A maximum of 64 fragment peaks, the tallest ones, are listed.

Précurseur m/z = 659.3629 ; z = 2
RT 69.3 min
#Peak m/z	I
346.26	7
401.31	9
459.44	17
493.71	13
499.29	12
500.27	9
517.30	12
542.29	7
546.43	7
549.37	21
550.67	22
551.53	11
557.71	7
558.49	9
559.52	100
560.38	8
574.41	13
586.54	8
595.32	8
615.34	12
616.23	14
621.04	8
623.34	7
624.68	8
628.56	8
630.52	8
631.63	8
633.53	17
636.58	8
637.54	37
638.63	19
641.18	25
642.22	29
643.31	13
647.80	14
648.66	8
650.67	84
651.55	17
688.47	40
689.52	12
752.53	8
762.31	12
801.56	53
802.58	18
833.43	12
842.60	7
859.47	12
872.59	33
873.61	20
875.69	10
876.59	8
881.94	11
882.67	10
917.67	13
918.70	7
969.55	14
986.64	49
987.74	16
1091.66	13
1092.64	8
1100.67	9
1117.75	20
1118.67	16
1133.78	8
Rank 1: SLMNAINDIAKK, almost certain
Modified residues: none | Calculated monoisotopic mass: 1316.7122 Da | Precursor error: -0.7 ppm | Intensity explained: 52% | Backbone bonds with an ion: 9 of 11 | Species: Staphylococcus aureus | Neutral mass: 1316.711 Da | Residues whose order the peaks leave open: S1-L2, A10-K11
Annotation: 346.26 y3 | 401.31 y7^2 | 459.44 y4 | 499.29 b5-18 | 517.30 b5 | 559.52 y10^2 | 574.41 y5 | 586.54 b11^2 | 630.52 b6 | 650.67 parent-18^2 | 688.47 y6 | 689.52 y6+i | 801.56 y7 | 802.58 y7+i | 859.47 b8 | 872.59 y8 | 873.61 y8+i | 986.64 y9 | 987.74 y9+i | 1100.67 y10-17 | 1117.75 y10 | 1118.67 y10+i

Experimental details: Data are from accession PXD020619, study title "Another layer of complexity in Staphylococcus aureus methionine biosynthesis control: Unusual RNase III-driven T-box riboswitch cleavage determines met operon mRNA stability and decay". Sample source (organism): Staphylococcus aureus subsp. aureus str. Newman. Sample conditions: strain: Newman; material: cells; medium: chemically defined medium without methionine; treatment: methionine addition after methionine deprivation; dose: 10 mM methionine; time: 60 min after methionine addition; method: Orbitrap Elite, label-free. Digestion protease: trypsin. Which fragmentation method? CID. Fragment m/z values are accurate only to about 0.5.